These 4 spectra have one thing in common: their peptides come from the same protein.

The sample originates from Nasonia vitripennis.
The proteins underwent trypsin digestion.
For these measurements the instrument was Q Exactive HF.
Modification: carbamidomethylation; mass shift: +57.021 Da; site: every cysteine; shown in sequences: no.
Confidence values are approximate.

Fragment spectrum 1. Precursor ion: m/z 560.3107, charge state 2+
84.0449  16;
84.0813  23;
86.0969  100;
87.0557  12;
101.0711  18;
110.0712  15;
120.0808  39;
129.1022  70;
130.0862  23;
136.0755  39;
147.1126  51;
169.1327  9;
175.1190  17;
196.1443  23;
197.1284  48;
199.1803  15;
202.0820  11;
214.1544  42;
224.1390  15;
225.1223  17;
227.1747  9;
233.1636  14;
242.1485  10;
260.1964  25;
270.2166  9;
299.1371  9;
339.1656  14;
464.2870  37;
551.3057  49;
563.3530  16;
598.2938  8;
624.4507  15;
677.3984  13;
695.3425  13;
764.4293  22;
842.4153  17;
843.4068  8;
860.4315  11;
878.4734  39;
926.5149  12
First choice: QLNSNVGFLK
Confidence: secure
Other possibilities: -
Ions assigned: 84.0449 -> immonium Q-NH3 | 84.0813 -> immonium K-NH3 | 86.0969 -> immonium L/I | 87.0557 -> immonium N | 101.0711 -> a1 | 120.0808 -> immonium F | 129.1022 -> y1-H2O | 130.0862 -> y1-NH3 | 147.1126 -> y1 | 202.0820 -> int. NS | 214.1544 -> a2 | 224.1390 -> b2-H2O | 225.1223 -> b2-NH3 | 242.1485 -> b2 | 260.1964 -> y2 | 339.1656 -> b3-NH3 | 464.2870 -> y4 | 551.3057 -> precursor-H2O^2 | 563.3530 -> y5 | 677.3984 -> y6 | 695.3425 -> b7-H2O | 764.4293 -> y7 | 842.4153 -> b8-H2O | 843.4068 -> b8-NH3 | 860.4315 -> b8 | 878.4734 -> y8

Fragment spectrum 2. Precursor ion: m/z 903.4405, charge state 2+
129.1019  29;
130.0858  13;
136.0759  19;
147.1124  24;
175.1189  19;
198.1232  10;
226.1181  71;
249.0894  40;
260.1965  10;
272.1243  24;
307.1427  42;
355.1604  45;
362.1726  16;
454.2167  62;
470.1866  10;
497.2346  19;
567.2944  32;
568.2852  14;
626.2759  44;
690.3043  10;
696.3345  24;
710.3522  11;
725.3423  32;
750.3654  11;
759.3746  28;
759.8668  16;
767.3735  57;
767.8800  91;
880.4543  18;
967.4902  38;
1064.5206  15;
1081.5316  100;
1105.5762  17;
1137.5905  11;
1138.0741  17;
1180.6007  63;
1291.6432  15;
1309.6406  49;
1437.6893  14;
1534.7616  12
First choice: VGDPQEVNSIAELFCK
Confidence: secure
Other possibilities: -
Ions assigned: 129.1019 -> a2 | 130.0858 -> y1-NH3 | 147.1124 -> y1 | 198.1232 -> int. PQ-CO | 226.1181 -> int. PQ | 272.1243 -> b3 | 307.1427 -> y2 | 355.1604 -> int. PQE | 470.1866 -> int. DPQE | 497.2346 -> b5 | 567.2944 -> y4 | 626.2759 -> b6 | 696.3345 -> y5 | 710.3522 -> y12-H2O^2 | 725.3423 -> b7 | 767.3735 -> y6 | 767.8800 -> y13^2 | 880.4543 -> y7 | 967.4902 -> y8 | 1081.5316 -> y9 | 1180.6007 -> y10 | 1291.6432 -> y11-H2O | 1309.6406 -> y11 | 1437.6893 -> y12 | 1534.7616 -> y13

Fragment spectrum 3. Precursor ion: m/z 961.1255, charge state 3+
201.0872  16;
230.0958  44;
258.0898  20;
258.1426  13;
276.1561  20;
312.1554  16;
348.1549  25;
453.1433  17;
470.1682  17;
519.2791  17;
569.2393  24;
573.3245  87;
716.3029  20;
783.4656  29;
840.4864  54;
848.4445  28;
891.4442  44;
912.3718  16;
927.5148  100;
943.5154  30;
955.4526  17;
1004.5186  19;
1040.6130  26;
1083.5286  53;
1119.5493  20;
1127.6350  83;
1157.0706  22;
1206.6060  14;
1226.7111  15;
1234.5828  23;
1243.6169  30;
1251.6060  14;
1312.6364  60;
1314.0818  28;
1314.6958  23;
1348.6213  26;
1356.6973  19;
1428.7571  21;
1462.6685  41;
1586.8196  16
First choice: CPPDVFPACHNSADSVSISGPLPSLEK
Confidence: secure
Other possibilities: -
Ions assigned: 230.0958 -> a2 | 258.0898 -> b2 | 258.1426 -> y2-H2O | 276.1561 -> y2 | 312.1554 -> int. PDV | 470.1682 -> b4 | 569.2393 -> b5 | 573.3245 -> y5 | 716.3029 -> b6 | 783.4656 -> y7 | 840.4864 -> y8 | 912.3718 -> b17-H2O^2 | 927.5148 -> y9 | 955.4526 -> precursor-NH3^3 | 1040.6130 -> y10 | 1083.5286 -> y21^2 | 1127.6350 -> y11 | 1157.0706 -> y22^2 | 1206.6060 -> y23^2 | 1226.7111 -> y12 | 1312.6364 -> y25^2 | 1428.7571 -> y14 | 1586.8196 -> y16

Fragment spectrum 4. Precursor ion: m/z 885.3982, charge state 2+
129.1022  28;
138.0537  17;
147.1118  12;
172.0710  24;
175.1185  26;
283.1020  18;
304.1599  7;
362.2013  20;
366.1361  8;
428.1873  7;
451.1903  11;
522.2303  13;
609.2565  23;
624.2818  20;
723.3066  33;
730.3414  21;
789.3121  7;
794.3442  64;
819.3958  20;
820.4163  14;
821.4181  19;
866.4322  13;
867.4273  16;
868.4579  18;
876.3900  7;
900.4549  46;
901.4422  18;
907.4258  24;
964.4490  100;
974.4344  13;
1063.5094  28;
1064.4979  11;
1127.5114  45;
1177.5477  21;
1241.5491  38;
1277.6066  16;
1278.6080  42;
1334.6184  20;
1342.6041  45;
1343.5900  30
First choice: GNAGQTNYGLANSAM(ox)ER
Confidence: secure
Other possibilities: -
Ions assigned: 172.0710 -> b2 | 175.1185 -> y1 | 283.1020 -> b4-NH3 | 304.1599 -> y2 | 428.1873 -> b5 | 451.1903 -> y3 | 522.2303 -> y4 | 723.3066 -> y6 | 730.3414 -> y7-CH4SO | 789.3121 -> b8-NH3 | 794.3442 -> y7 | 876.3900 -> precursor-H2O^2 | 900.4549 -> y9-CH4SO | 907.4258 -> y8 | 964.4490 -> y9 | 1063.5094 -> y10-CH4SO | 1127.5114 -> y10 | 1177.5477 -> y11-CH4SO | 1241.5491 -> y11 | 1278.6080 -> y12-CH4SO | 1342.6041 -> y12

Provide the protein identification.
Fatty acid synthase (100121447, A0A7M7GC03).